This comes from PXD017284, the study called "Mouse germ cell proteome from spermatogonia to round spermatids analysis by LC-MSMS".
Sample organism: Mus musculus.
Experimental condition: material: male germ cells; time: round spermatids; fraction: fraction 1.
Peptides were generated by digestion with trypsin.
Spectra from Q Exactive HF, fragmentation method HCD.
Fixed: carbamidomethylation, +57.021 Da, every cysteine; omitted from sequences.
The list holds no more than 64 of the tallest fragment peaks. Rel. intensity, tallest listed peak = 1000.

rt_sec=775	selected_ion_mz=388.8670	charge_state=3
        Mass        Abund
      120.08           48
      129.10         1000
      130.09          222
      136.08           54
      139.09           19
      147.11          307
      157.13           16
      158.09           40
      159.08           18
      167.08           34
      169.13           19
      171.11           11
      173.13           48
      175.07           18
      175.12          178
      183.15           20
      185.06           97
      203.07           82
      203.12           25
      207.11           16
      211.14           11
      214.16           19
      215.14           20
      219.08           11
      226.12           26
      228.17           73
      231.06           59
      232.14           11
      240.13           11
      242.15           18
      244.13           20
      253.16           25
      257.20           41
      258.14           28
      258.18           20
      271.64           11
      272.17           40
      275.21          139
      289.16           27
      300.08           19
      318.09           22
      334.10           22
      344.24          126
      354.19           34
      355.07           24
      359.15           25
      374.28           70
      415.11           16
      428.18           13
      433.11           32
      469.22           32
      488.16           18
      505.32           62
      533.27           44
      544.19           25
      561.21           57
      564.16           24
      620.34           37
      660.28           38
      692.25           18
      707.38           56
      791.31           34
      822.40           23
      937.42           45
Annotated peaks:
y1: 147.11
y2: 275.21
y3: 374.28
y4: 505.32
y4++: 253.16
y5: 620.34
y6: 707.38
y6++: 354.19
y7: 822.40
y8: 937.42
y8++: 469.22
y9++: 533.27
b2: 228.17
b6: 660.28
y1-H2O: 129.10
y1-NH3: 130.09
y2-H2O: 257.20
y2-NH3: 258.18
b2-NH3: 211.14
internal-DDS-H2O: 300.08
internal-DDS: 318.09
internal-SDM: 334.10
internal-KDD: 359.15
Best match: VKDDSDMVKK
Confidence: 0.99
Lower-ranked matches: none
Precursor error: -5.5 ppm
Intensity explained: 62%
Bond coverage: 9 of 9
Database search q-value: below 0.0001
Taxon: Mus musculus
Neutral mass: 1163.579 Da